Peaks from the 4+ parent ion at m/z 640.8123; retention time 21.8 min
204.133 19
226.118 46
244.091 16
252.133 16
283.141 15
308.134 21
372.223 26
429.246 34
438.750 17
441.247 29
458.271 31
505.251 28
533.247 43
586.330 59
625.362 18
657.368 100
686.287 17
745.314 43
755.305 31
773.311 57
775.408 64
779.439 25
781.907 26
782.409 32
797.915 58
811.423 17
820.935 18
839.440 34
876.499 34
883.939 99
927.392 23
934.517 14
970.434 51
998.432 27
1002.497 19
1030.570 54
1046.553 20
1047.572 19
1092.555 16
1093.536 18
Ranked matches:
1. GDRGENGSPGAPGAP[Oxidation]GHPGPPGPVGPAGK (15%)
2. GDRGENGSPGAP[Oxidation]GAPGHPGPPGPVGPAGK (15%)
3. another sequence or form (70%)
Peak identities, taking the likeliest candidate:
- 773.311: b8
- 1030.570: y12
- 970.434: a11
- 226.118: int PGA
- 533.247: int PGAP[Oxidation]GH
- 429.246: y5
- 876.499: y10
- 782.409: y18++ isotope
- 755.305: b8-H2O
- 998.432: b11
- 781.907: y18++
- 372.223: y4
- 779.439: y9
- 927.392: b10
- 308.134: int P[Oxidation]GH
- 204.133: y2
- 625.362: y7
- 438.750: y10++
- 686.287: b7
- 252.133: int PGP
- 283.141: int GAPG

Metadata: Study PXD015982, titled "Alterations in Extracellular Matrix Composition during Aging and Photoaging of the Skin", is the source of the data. The sample was taken from Homo sapiens. Cryo-milled skin was extracted step-wise into a cellular fraction (NaCl/CHAPS), a soluble ECM fraction (chaotrope) and an insoluble ECM fraction (CNBr digest). Each fraction was digested by FASP with trypsin and analysed by nanoLC C18 120-min gradient on an LTQ Orbitrap Velos with top-20 CID. Proteins were proteolysed with trypsin. MS instrument: LTQ Orbitrap Velos.